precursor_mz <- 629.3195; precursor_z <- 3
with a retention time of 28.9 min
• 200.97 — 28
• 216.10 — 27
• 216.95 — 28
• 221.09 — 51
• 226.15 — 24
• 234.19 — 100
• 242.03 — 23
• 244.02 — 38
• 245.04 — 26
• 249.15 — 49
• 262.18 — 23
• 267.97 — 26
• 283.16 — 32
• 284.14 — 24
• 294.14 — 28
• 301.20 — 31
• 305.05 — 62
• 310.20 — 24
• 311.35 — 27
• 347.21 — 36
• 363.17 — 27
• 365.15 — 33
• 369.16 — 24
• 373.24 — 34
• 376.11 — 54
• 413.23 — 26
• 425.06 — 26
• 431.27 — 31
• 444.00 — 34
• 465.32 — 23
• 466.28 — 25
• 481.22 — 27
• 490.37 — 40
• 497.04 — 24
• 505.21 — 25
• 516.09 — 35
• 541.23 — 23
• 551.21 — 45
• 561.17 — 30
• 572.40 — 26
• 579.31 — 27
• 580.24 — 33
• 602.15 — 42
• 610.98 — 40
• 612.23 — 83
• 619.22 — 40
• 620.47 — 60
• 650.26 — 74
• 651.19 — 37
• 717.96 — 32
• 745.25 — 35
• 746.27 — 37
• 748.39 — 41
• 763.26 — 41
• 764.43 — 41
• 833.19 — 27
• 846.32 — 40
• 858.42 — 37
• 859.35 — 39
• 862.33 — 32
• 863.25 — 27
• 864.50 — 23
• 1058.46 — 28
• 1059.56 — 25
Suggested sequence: VGAHTIALTC[+57.0215]NENSAISK
Estimated probability: 0.99
Runners-up: none close
Modifications: carbamidomethylation on C10
Molecular formula: C78H132N24O28S
Theoretical neutral mass: 1884.9364 Da
Bonds covered: 12 of 17
From protein: N-acetylmuramic acid 6-phosphate etherase (murQ, Q45582)
Position in protein: 161-178
Observed mass: 1884.937 Da
Peak labels:
- 216.10: y2-H2O
- 234.19: y2
- 310.20: y6²⁺
- 347.21: y3
- 365.15: b4
- 466.28: b5
- 505.21: y5
- 579.31: b6
- 619.22: y6
- 650.26: b7
- 651.19: b7 isotope
- 748.39: y7
- 763.26: b8
- 862.33: y8
- 864.50: b9

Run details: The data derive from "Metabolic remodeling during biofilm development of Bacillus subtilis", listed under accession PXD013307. The sample comes from Bacillus subtilis subsp. subtilis NCIB 3610 = ATCC 6051 = DSM 10. Sample conditions: strain: NCIB 3610; material: pellicle biofilm cells; time: 28 h. Peptides were produced with trypsin as the protease. The data were collected using HCD fragmentation. Fragments were measured at unit resolution, so match them within 0.5 m/z.